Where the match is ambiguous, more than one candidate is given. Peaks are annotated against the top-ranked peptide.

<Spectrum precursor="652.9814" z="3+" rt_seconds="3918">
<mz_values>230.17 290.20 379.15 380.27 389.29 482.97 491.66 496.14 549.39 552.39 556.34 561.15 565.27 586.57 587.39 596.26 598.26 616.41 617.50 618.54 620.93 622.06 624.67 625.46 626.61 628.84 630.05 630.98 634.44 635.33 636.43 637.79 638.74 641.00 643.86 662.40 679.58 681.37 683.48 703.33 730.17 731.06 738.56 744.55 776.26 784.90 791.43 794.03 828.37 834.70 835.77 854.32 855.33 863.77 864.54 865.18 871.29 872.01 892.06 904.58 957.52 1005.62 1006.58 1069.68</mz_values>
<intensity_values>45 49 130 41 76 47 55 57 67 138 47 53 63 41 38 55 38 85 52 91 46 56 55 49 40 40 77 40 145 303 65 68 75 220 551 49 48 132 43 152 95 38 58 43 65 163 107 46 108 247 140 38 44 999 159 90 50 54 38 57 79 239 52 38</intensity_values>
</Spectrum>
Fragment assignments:
y2	290.20
y3	389.29
y4	552.39
y5	681.37
y6	828.37
y7	957.52
y10²⁺	637.79
b6	683.48
b12²⁺	703.33
b13²⁺	784.90
b14²⁺	834.70
Ranked matches:
  RILNGESTEEFEYVDR [99%]
Mods: none | Monoisotopic mass: 1955.9225 Da | Mass error: -0.1 ppm | Bonds covered: 7 of 15 | Protein match: Type II NADH:quinone oxidoreductase (SAV0941, Q99VE0) | Observed mass: 1955.922 Da | Order taken from the database: R1-E6, S7-E9, D15-R16

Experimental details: Organism(s): Staphylococcus aureus subsp. aureus str. Newman. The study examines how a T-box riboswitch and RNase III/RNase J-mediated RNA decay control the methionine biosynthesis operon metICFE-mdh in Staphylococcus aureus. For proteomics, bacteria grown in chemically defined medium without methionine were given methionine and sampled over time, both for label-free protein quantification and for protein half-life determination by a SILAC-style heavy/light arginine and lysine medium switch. Sample conditions: strain: Newman; material: cells; medium: chemically defined medium without methionine; treatment: methionine addition after methionine deprivation; dose: 10 mM methionine; time: 240 min after methionine addition; method: Orbitrap Elite, label-free. Enzyme used for proteolysis: trypsin. Frag. method: CID. MS2 resolution: low (0.5 m/z tolerance).